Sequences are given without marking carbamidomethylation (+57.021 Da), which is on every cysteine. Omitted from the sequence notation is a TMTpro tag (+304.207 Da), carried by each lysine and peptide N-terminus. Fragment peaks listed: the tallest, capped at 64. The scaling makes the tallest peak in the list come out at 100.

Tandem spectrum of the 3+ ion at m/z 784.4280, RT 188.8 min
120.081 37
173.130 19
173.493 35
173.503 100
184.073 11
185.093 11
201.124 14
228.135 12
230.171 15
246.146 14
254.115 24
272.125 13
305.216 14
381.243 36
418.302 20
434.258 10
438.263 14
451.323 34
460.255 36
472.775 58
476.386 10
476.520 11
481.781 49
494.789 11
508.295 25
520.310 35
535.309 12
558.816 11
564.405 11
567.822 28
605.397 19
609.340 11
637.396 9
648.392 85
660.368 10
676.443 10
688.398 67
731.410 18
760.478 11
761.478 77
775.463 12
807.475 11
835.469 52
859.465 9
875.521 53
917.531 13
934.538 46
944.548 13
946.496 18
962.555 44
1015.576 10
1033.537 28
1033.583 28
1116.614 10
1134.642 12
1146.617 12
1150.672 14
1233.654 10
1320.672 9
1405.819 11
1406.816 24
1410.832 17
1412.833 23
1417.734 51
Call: GGTPAFVPSSLSSQASLPTSR
ID confidence: 0.90
Calculated monoisotopic mass: 2350.2453 Da
Bond coverage: 13 of 20
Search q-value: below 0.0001
Source protein: PDZ and LIM domain protein 2 (Pdlim2, Q8R1G6)
Position in protein: 252-272
Taxon: Mus musculus
Measured neutral mass: 2350.262 Da
Annotated peaks: 120.081 imm(F); 254.115 int PSS-18; 272.125 int PSS; 305.216 cleaved tag; 460.255 y4; 520.310 b3; 660.368 y6; 688.398 b5; 731.410 y7; 807.475 a6; 835.469 b6; 859.465 y8; 934.538 b7; 946.496 y9; 1033.537 y10; 1146.617 y11; 1233.654 y12; 1320.672 y13; 1417.734 y14

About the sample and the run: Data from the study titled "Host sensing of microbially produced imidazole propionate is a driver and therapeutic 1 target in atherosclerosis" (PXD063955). Species: Mus musculus. The digestion used trypsin. MS/MS on Orbitrap Fusion, fragmentation by HCD.